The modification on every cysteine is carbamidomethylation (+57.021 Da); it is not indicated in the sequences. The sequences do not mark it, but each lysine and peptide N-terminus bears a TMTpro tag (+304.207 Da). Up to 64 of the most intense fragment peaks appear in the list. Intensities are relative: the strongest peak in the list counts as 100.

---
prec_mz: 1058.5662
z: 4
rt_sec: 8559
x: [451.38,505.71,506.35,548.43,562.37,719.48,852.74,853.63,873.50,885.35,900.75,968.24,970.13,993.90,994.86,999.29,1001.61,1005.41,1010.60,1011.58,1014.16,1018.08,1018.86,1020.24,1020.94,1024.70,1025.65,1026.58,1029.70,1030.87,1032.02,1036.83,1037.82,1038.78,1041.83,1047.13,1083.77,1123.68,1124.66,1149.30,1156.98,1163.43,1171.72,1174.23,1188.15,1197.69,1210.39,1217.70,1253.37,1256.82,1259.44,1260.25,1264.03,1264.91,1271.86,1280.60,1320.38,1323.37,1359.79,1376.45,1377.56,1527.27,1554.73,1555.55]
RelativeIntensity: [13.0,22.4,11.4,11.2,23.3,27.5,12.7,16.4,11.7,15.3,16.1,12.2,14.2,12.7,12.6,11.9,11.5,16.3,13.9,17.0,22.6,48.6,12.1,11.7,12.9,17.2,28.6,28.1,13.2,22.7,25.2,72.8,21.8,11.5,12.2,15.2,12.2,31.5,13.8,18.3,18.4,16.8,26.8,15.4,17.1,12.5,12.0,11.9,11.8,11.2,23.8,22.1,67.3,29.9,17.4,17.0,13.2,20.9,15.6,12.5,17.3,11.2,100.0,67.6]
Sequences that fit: {"DGIEPGHIPGTVN[+0.9840]IPFTDFLSQEGLEKSPEEIR": 0.25, "DGIEPGHIPGTVNIPFTDFLSQ[+0.9840]EGLEKSPEEIR": 0.10, "DGIEPGHIPGTVNIPFTDFLSQEGLEKSPEEIR selected as M+1": 0.05}
Annotation (first sequence): 1264.03 [y19 2+] | 1320.38 [y20 2+ +I] | 1554.73 [y25 2+] | 1036.83 [y25 3+] | 719.48 [b4] | 873.50 [b6 +PG] | 1010.60 [b7 +H] | 505.71 [b7 2+] | 1123.68 [b8 +I] | 853.63 [b14 2+] | 1083.77 [b18 2+] | 1156.98 [b19 2+ +F] | 562.37 [a3 or b8 2+] | 1124.66 [b8 13C]

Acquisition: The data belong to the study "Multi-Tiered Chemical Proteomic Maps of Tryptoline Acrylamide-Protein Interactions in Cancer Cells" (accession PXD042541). organism=Homo sapiens. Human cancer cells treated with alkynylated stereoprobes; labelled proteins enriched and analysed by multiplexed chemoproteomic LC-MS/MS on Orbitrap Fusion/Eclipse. Experimental condition: strain: Ramos; material: cells. The peptides come from proteins digested with trypsin. Peptides were fragmented with CID. Fragment m/z values are accurate only to about 0.5.